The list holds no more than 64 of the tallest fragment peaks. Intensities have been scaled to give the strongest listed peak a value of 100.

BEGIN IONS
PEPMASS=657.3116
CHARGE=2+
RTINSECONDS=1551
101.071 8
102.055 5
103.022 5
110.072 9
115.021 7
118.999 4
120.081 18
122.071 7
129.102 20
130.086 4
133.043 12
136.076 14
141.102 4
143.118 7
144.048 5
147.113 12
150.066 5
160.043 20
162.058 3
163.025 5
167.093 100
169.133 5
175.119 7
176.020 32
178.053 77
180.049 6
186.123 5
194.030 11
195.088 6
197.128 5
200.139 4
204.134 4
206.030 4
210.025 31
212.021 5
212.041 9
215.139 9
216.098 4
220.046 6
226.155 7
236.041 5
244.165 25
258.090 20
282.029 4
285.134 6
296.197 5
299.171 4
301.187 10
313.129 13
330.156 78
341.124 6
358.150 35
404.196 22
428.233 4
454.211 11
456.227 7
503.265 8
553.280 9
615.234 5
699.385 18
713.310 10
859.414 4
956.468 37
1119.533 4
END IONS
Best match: (cam)-HYPC(cam)PVVC(cam)PK
Reliability: low
Alternatives: H(cam)YPC(cam)PVVC(cam)PK [very low]
These differ only in where the modification sits.
Measured neutral mass: 1312.609 Da
Peak assignments for the leading candidate: 147.113: y1, 244.165: y2, 404.196: y3, 503.265: y4, 699.385: y6, 859.414: y7, 956.468: y8, 1119.533: y9, 195.088: b1, 358.150: b2, 615.234: b4, 129.102: y1-H2O, 130.086: y1-NH3, 226.155: y2-H2O, 167.093: a1, 330.156: a2, 169.133: int. PV-CO, 197.128: int. PV, 258.090: int. PC(cam), 296.197: int. PVV, 454.211: int. PC(cam)PV, 456.227: int. C(cam)PVV, 553.280: int. PC(cam)PVV, 713.310: int. PC(cam)PVVC(cam), 110.072: immonium H, 133.043: immonium C(cam), 136.076: immonium Y

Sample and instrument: The sample analysed here came from Macrostomum lignano. Conditions of this sample: strain: DV1; material: adhesive footprints. Digestion protease: trypsin. Instrument: Q Exactive, HCD.